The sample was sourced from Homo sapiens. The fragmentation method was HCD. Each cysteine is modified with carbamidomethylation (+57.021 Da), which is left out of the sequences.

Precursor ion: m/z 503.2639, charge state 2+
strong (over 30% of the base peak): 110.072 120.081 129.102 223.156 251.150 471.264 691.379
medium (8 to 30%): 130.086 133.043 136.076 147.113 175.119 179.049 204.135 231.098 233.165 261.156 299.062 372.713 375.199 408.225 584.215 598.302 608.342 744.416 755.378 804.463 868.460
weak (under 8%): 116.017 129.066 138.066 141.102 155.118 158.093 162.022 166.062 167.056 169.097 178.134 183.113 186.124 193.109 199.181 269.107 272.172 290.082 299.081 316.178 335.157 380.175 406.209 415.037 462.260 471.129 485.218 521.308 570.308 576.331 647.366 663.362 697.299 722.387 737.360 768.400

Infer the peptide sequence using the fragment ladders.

Precursor m/z 503.2639 at 2+ works out to 1004.513 Da neutral mass.

y ladder, read from the C-terminal end, beginning with water plus a proton (19.018):
y1 147.113: +128.095 = K
y2 204.135: +57.022 = G
y3 261.156: +57.021 = G
y4 408.225: +147.069 = F
y5 521.308: +113.083 = L/I
y6 608.342: +87.034 = S
y7 755.378: +147.036 = M(+15.99)
y8 868.460: +113.082 = L/I
Spacing between the final y ion and MH+: 137.06 = H

In the b series, reading runs from the N-terminus and begins at a proton (1.007):
b2 251.150: +250.143 = a gap that may be H + L/I (this step gives no order)
b4 485.218: +234.068 = a gap that may be M(+15.99) + S (this step gives no order)
b5 598.302: +113.084 = L/I

The matching sequence is HLM[Oxidation]SLFGGK, which has a calculated mass of 1004.511 Da. The masses do not tell L from I, so that choice is not read from the ladders.

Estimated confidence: 0.99
Fragment matches: immonium H (110.072), y7-CH4SO (691.379), b2 (251.150), a2 (223.156), y1-H2O (129.102), precursor-CH4SO^2 (471.264), immonium F (120.081), y8-CH4SO (804.463), y3 (261.156), y1 (147.113), y1-NH3 (130.086), y4 (408.225), y7 (755.378), y2 (204.135), b5 (598.302), y6 (608.342), y8 (868.460), y2-H2O (186.124), y5 (521.308), y7-H2O (737.360), b4 (485.218), a5 (570.308), b3-H2O (380.175)